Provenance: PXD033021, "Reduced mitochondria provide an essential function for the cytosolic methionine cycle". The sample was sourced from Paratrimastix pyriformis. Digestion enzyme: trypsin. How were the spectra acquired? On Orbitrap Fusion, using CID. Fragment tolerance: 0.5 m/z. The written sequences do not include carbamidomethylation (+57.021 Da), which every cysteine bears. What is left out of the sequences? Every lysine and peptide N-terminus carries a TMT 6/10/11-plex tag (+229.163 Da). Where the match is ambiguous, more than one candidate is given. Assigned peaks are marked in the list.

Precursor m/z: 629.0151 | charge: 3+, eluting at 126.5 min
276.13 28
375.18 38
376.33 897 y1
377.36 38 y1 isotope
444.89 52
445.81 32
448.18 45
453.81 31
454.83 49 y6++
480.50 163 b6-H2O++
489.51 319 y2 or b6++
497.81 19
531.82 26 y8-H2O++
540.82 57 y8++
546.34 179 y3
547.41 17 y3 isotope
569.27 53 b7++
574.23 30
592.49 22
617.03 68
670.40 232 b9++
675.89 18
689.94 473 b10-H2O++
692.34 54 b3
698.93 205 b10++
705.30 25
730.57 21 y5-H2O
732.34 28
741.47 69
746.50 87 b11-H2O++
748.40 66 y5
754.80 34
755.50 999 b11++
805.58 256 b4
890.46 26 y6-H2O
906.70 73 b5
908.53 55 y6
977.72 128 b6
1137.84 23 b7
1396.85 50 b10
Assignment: YWLITACDSGIK (0.99)
Formula: C81[13C]8H139N17[15N]2O23S
Precursor mass error: +0.7 ppm
Bonds covered: 8 of 11
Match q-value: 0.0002
Protein: Guanine nucleotide-binding protein (PAPYR_234, A0ABQ8UVT2)
Stretches of unproven order: Y1-L3, D8-S9